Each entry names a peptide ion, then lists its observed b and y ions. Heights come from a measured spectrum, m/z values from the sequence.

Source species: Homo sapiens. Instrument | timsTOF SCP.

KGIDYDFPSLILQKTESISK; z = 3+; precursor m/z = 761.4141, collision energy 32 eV
mz = 347.229, intensity = 100, assignment = y3
mz = 414.235, intensity = 51, assignment = b4
mz = 434.261, intensity = 36, assignment = y4
mz = 664.351, intensity = 63, assignment = y6
mz = 792.446, intensity = 89, assignment = y7
mz = 853.472, intensity = 58, assignment = y15²⁺
mz = 1023.478, intensity = 43, assignment = b9
mz = 1136.562, intensity = 55, assignment = b10

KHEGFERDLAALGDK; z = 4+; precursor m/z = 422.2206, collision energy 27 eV
mz = 262.140, intensity = 25, assignment = y2
mz = 319.161, intensity = 100, assignment = y3
mz = 395.204, intensity = 26, assignment = b3
mz = 432.245, intensity = 23, assignment = y4
mz = 479.769, intensity = 62, assignment = y9²⁺
mz = 500.236, intensity = 83, assignment = b8²⁺
mz = 503.282, intensity = 30, assignment = y5
mz = 556.778, intensity = 44, assignment = b9²⁺
mz = 574.320, intensity = 29, assignment = y6
mz = 592.296, intensity = 29, assignment = b10²⁺
mz = 627.815, intensity = 66, assignment = b11²⁺

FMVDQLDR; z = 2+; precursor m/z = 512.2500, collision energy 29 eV
mz = 290.146, intensity = 85, assignment = y2
mz = 493.212, intensity = 83, assignment = b4
mz = 531.289, intensity = 79, assignment = y4
mz = 621.270, intensity = 70, assignment = b5
mz = 646.315, intensity = 78, assignment = y5
mz = 876.424, intensity = 100, assignment = y7